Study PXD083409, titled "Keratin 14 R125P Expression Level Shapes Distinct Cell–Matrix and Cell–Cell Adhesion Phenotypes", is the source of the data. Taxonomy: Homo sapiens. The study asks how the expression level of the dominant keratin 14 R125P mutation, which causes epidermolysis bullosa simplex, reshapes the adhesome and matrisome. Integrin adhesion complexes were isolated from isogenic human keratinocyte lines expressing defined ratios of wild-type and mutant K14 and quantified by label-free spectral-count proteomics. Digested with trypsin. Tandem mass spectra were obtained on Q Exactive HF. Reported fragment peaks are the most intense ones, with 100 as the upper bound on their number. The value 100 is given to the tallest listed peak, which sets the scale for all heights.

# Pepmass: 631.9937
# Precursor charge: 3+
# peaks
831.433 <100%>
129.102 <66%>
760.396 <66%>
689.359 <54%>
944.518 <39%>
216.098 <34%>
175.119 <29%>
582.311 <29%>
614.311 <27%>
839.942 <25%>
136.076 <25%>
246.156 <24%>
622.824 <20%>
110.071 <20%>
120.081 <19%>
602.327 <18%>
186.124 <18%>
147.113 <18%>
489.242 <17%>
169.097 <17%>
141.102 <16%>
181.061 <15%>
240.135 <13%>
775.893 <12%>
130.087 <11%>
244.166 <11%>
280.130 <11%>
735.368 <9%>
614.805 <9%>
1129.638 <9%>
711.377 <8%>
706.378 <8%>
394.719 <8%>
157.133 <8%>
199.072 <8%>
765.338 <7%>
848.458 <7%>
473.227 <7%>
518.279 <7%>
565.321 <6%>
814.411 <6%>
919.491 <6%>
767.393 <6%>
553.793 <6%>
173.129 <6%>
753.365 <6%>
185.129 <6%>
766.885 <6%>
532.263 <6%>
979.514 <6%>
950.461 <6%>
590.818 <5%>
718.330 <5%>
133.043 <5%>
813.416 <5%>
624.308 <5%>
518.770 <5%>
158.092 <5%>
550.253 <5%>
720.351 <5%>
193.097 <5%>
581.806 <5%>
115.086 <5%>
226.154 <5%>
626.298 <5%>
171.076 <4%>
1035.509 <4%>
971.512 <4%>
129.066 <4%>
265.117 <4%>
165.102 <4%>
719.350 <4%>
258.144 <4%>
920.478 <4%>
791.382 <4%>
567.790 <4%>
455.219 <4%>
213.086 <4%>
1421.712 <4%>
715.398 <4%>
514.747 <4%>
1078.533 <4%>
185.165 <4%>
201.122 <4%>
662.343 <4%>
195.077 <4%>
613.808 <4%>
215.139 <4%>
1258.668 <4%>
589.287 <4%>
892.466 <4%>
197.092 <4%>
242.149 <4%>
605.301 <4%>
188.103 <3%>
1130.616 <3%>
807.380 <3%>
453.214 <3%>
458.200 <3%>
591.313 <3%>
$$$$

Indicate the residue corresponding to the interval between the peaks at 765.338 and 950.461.
A gap of 185.123 fits lysine (K) with carbamidomethylation, residue mass 185.116.

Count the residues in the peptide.
16 residues in total.

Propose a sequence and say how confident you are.
1. SQKEYEK[+57.0215]LAASLNEAR | highly likely

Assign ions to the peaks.
136.076 immonium Y
157.133 LA-CO internal
158.092 y1-NH3
173.129 SL-CO internal
175.119 y1
185.129 LA internal
188.103 y3++
199.072 b2-NH3
201.122 SL internal
216.098 b2
240.135 KE-H2O internal
246.156 y2
258.144 KE internal
489.242 y4
550.253 KEYE internal
565.321 y10++
567.790 b9++
591.313 YEK[+57.0215]L internal
602.327 y5
689.359 y6
711.377 y12++
760.396 y7
765.338 b6
766.885 y13-H2O++
767.393 y13-H2O++ 13C
775.893 y13++
813.416 y8-H2O
814.411 y8-NH3
831.433 y8
839.942 y14++
944.518 y9
950.461 b7
1129.638 y10
1258.668 y11

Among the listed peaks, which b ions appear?
b2, b6, b7 and b9.

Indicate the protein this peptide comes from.
Laminin subunit alpha-3 (LAMA3, Q16787), residues 2104 to 2119.